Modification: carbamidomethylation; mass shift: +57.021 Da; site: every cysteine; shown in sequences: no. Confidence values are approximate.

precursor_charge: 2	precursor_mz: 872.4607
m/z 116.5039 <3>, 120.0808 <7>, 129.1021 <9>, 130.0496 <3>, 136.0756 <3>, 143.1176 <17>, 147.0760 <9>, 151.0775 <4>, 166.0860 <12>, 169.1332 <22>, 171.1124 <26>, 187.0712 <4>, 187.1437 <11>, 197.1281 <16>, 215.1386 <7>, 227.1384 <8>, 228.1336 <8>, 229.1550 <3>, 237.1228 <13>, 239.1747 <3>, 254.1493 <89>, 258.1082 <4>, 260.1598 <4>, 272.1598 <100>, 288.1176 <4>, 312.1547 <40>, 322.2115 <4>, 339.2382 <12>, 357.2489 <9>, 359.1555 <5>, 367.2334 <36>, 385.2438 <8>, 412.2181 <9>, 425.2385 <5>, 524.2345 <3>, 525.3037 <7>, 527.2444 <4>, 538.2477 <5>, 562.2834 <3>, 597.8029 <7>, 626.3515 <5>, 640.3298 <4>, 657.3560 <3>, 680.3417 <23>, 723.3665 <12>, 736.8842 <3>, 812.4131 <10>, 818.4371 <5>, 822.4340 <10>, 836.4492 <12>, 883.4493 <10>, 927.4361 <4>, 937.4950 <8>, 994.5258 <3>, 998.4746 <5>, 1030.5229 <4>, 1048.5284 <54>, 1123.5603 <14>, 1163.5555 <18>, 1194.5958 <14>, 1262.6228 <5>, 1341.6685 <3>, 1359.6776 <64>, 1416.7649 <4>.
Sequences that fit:
1. GITLPVDPEGKITGEAF (99%)
Monoisotopic mass: 1742.9091 Da | Cleavages seen: 10 of 16 | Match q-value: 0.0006 | Protein: Heterogeneous nuclear ribonucleoprotein F (HNRNPF, P52597) | Species: Homo sapiens | Specificity: one end was not made by the enzyme | Stretches of unproven order: G1-I2, P8-E9, G10-I12, T13-E15
Peak labels: immonium F (120.0808), a2 (143.1176), y1 (166.0860), int(PV-CO) (169.1332), b2 (171.1124), int(EG) (187.0712), int(IT-CO) (187.1437), int(PV) (197.1281), int(IT) (215.1386), y2 (237.1228), b3-H2O (254.1493), int(GEA) (258.1082), b3 (272.1598), int(TGE) (288.1176), int(PVD) (312.1547), a4 (357.2489), int(TGEA) (359.1555), b4-H2O (367.2334), b4 (385.2438), int(PEGK) (412.2181), int(LPVD) (425.2385), y5 (524.2345), int(PEGKI) (525.3037), int(PVDPE) (538.2477), int(PEGKIT) (626.3515), y13++ (680.3417), y14++ (736.8842), y8 (822.4340), y10-H2O (1030.5229), y10 (1048.5284), y11 (1163.5555), y12 (1262.6228), y13-H2O (1341.6685), y13 (1359.6776)

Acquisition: Origin (species): Homo sapiens. The sample: material: prefrontal cortex, sarkosyl-insoluble filament extract; clinical group: FTLD-TDP type C; extract: sarkosyl-insoluble, chymotrypsin digest; fraction: 4. Digestion enzyme: chymotrypsin. The instrument in this experiment was Q Exactive Plus; ions were fragmented by HCD.